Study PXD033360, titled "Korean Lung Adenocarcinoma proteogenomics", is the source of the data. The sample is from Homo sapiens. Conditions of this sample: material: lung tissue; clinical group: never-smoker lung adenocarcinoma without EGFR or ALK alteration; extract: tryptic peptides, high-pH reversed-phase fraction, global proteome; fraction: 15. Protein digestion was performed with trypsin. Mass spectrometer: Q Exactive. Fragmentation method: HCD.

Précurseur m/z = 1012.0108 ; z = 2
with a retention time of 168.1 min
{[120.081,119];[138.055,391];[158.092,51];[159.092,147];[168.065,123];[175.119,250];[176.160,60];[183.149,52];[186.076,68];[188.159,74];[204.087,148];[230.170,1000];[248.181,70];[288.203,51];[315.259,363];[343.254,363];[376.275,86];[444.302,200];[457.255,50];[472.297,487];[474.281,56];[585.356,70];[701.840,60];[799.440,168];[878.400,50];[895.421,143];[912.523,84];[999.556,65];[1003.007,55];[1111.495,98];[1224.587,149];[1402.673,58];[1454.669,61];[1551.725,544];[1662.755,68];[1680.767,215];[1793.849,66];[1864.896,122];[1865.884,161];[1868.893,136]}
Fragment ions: y1 175.119; y2 288.203; y3 474.281; y6 895.421; y8 1111.495; y9 1224.587; y11 1454.669; y12 1551.725; y13 1680.767; b1 343.254; b2 472.297; b5 799.440; b6 912.523; b7 999.556; b10 1402.673; y1-NH3 158.092; y3-NH3 457.255; y6-NH3 878.400; y13-H2O 1662.755; a1 315.259; a2 444.302; precursor-H2O(2+) 1003.007; imm F 120.081; imm W 159.092; tag ion 230.170
Match: (tmt)-IEPTELSENC(cam)FWLR
Confidence in the match: almost certain, 99%
Mods: a TMT 6/10/11-plex tag on the N-terminus and carbamidomethylation on C10
Molecular formula: C88[13C]4H140N21[15N]O27S
Protein match: Protein diaphanous homolog 2 (DIAPH2, O60879)
Species: Homo sapiens